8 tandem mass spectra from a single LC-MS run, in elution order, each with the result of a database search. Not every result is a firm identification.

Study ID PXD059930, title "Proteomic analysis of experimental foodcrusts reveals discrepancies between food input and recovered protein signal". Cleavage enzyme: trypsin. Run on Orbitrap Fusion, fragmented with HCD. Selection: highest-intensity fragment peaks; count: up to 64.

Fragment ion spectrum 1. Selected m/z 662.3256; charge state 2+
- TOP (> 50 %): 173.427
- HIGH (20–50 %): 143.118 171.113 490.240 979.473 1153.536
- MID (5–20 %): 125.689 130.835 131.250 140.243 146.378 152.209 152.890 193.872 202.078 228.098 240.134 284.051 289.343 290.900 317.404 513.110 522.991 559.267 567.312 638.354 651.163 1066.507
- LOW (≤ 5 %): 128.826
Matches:
#1 VASSPDEAYSVAK	90%
Elemental formula: C57H90N14O22; Precursor error: +0.9 ppm; Explained intensity: 45%; Bonds covered: 5 of 12
Interpreted peaks:
a_2 143.118
b_2 171.113
b_3-H2O 240.134
y_9²⁺ 490.240
y_5 567.312
y_6 638.354
y_9 979.473
y_10 1066.507
y_11 1153.536

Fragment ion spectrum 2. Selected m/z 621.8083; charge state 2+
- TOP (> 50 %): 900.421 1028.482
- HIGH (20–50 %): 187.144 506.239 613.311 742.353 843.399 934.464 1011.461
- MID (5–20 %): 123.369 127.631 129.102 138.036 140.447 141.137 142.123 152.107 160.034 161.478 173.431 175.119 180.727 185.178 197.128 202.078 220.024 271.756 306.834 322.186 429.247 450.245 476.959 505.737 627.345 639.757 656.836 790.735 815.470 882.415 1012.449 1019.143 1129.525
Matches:
#1 LTQGTEYQFR	99%
Elemental formula: C55H83N15O18; Precursor error: -1.6 ppm; Explained intensity: 52%; Bonds covered: 9 of 9
Interpreted peaks:
y_1 175.119
a_2 187.144
b_2-H2O 197.128
y_2 322.186
y_3 450.245
y_8-H2O²⁺ 505.737
y_4 613.311
y_5 742.353
y_6 843.399
y_7-H2O 882.415
y_7 900.421
y_8-NH3 1011.461
y_8 1028.482
y_9 1129.525

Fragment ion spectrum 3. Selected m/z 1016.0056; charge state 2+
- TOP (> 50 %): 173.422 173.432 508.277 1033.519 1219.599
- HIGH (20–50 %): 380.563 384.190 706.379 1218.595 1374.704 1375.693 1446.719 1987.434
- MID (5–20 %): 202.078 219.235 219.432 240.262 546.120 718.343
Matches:
#1 LSAENAAGVGQPTEPTPYTK	90%
Elemental formula: C88H139N23O32; Precursor error: +0.5 ppm; Explained intensity: 44%; Bonds covered: 5 of 19
Interpreted peaks:
int(GQPT) 384.190
y_4 508.277
y_6 706.379
y_9 1033.519
y_11 1218.595
y_11 M+1 1219.599
y_13 1374.704

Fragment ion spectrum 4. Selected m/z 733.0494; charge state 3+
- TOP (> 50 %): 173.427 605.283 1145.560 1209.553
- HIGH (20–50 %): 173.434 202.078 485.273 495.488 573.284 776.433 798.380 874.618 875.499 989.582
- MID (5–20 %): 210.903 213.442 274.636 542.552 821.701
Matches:
#1 YKVLNASVIPEGQFM(+15.99)DNKK	60%
#2 another sequence or form	40%
Interpreted peaks:
y_10-CH4SO²⁺ 573.284
y_10²⁺ 605.283
b_7 776.433
y_6 798.380
b_8 875.499
y_10-CH4SO 1145.560
y_10 1209.553

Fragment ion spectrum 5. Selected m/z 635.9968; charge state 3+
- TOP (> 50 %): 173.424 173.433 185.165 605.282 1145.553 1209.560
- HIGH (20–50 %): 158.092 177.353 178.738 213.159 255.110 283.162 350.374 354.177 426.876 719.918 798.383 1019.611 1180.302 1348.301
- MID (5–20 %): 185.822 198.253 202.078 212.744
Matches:
#1 VLNASVIPEGQFM(+15.99)DNKK	60%
#2 another sequence or form	40%
Interpreted peaks:
a_2 185.165
b_2 213.159
y_10²⁺ 605.282
y_6 798.383
y_10-CH4SO 1145.553
y_10 1209.560

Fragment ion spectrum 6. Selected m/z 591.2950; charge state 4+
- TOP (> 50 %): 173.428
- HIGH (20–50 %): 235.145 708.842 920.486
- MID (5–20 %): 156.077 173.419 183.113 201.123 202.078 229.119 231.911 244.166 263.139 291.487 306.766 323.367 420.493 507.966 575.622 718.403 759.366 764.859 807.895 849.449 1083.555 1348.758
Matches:
#1 EVIDYKPTPFVEHDFTEAPK	90%
Elemental formula: C110H160N24O34; Precursor error: -0.8 ppm; Explained intensity: 21%; Bonds covered: 5 of 19; Source protein: Myosin binding protein H-like isoform X1 (LOC100194559, A0ABM3DQ81); Organism: Salmo salar
Interpreted peaks:
a_2 201.123
b_2 229.119
y_2 244.166
y_12²⁺ 708.842
y_13²⁺ 759.366
y_14²⁺ 807.895

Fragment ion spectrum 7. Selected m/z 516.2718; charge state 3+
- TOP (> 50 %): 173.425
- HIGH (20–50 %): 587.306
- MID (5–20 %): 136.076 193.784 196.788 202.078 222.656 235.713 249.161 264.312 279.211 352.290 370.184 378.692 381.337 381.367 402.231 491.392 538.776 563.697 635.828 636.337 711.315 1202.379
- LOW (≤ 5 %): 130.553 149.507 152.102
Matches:
#1 LYPPSADFPDLRR	90%
Elemental formula: C71H107N19O20; Precursor error: -0.3 ppm; Explained intensity: 28%; Bonds covered: 5 of 12; Source protein: Creatine kinase S-type, mitochondrial (ckmt2, A0ABM3EQD8); Organism: Salmo salar
Interpreted peaks:
imm. Y 136.076
y_3²⁺ 222.656
a_2 249.161
y_6²⁺ 402.231
y_9²⁺ 538.776
y_10²⁺ 587.306
y_11²⁺ 635.828

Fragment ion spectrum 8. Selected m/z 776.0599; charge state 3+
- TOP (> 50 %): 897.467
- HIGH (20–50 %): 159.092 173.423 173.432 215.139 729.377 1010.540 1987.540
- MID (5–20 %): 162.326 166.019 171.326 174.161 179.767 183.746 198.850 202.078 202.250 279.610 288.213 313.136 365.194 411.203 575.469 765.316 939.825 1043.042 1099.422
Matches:
#1 EIWGM(+15.99)EPSLEKIPAPDEQLK	60%
#2 another sequence or form	40%
Interpreted peaks:
imm. W 159.092
a_2 215.139
y_6²⁺ 365.194
b_3-H2O 411.203
y_6 729.377
y_8 897.467
y_9 1010.540